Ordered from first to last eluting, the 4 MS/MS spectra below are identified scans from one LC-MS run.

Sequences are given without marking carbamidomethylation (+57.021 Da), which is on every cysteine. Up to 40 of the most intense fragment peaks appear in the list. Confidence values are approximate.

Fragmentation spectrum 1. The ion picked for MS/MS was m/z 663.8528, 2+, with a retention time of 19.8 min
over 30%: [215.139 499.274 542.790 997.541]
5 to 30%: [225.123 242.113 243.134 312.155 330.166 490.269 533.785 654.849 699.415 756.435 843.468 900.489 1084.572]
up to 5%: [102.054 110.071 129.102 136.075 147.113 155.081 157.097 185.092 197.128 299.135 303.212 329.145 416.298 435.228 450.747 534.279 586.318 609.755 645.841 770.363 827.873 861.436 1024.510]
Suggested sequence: EISPGSGPGEIRK
Certainty: 0.99
Mass error: -2.2 ppm
Bonds covered: 9 of 12
Identified fragments: 102.054 = a1, 129.102 = y1-H2O, 147.113 = y1, 155.081 = internal PG, 157.097 = internal SP-CO, 185.092 = internal SP, 215.139 = a2, 225.123 = b2-H2O, 242.113 = internal SPG, 243.134 = b2, 299.135 = internal PGSG, 303.212 = y2, 312.155 = b3-H2O, 329.145 = internal SPGS, 330.166 = b3, 416.298 = y3, 450.747 = y9^2, 490.269 = y10-H2O^2, 499.274 = y10^2, 533.785 = y11-H2O^2, 534.279 = y11-NH3^2, 542.790 = y11^2, 654.849 = precursor-H2O^2, 699.415 = y6, 756.435 = y7, 843.468 = y8, 900.489 = y9, 997.541 = y10, 1084.572 = y11

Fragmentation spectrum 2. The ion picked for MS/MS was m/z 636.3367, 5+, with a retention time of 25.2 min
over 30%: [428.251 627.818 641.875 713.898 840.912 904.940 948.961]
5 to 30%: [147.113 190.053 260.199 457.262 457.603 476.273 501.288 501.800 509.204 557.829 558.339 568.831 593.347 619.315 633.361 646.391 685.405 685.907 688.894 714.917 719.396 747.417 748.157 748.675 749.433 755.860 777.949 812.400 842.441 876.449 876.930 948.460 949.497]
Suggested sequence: (ac)-M(ox)DPGAALQRRAGGGGGLGAGSPALSGGQGRRRK
Certainty: 0.90
Mass error: +0.8 ppm
Bonds covered: 11 of 32
Identified fragments: 147.113 = y1, 190.053 = b1, 428.251 = y12^3, 457.262 = y13^3, 476.273 = y14^3, 501.288 = y9^2, 557.829 = y10^2, 593.347 = y11^2, 633.361 = y12-NH3^2, 641.875 = y12^2, 713.898 = y14^2, 755.860 = b16^2, 812.400 = b17^2, 840.912 = b18^2, 904.940 = b20^2, 948.460 = b21^2, 948.961 = b21^2 13C

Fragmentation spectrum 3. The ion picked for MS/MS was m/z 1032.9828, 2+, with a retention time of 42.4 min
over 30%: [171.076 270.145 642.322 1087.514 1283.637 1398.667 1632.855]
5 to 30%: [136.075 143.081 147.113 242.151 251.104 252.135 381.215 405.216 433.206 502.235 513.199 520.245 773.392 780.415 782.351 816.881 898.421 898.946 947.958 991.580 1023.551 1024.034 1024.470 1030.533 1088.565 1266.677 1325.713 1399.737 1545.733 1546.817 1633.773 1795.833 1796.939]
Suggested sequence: (ac)-GAVYSFDPVGSYQRDSFK
Certainty: 0.99
Mass error: -3.8 ppm
Bonds covered: 9 of 17
Identified fragments: 136.075 = imm Y, 143.081 = a2, 147.113 = y1, 171.076 = b2, 242.151 = a3, 251.104 = internal YS, 252.135 = b3-H2O, 270.145 = b3, 381.215 = y3, 405.216 = a4, 433.206 = b4, 502.235 = b5-H2O, 513.199 = internal YSFD, 520.245 = b5, 642.322 = y11^2, 816.881 = y14^2, 898.421 = y15^2, 947.958 = y16^2, 1024.470 = precursor-NH3^2, 1087.514 = y9, 1283.637 = y11, 1398.667 = y12, 1545.733 = y13, 1795.833 = y15

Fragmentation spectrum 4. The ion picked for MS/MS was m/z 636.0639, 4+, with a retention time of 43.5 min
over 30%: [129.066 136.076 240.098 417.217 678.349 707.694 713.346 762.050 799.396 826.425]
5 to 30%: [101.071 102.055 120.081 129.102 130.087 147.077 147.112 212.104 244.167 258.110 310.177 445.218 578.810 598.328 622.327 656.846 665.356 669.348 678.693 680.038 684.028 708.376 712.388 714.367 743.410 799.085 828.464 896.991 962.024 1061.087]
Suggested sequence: EQYAQEHGLNFQRLLDTSTYK
Certainty: 0.90
Mass error: -1.2 ppm
Bonds covered: 5 of 20
Identified fragments: 101.071 = imm Q, 102.055 = a1, 120.081 = imm F, 129.102 = y1-H2O, 130.087 = y1-NH3, 136.076 = imm Y, 147.077 = y2-NH3^2, 147.112 = y1, 240.098 = b2-H2O, 258.110 = b2, 310.177 = y2, 684.028 = y17^3, 707.694 = y18^3, 762.050 = y19^3

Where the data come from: Sample from Homo sapiens. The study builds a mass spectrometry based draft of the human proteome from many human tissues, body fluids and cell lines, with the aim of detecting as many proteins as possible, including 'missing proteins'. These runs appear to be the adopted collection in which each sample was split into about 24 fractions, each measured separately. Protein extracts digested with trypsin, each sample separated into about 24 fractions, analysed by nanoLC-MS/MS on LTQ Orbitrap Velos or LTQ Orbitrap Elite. The sample was digested using trypsin. The fragmentation method was HCD.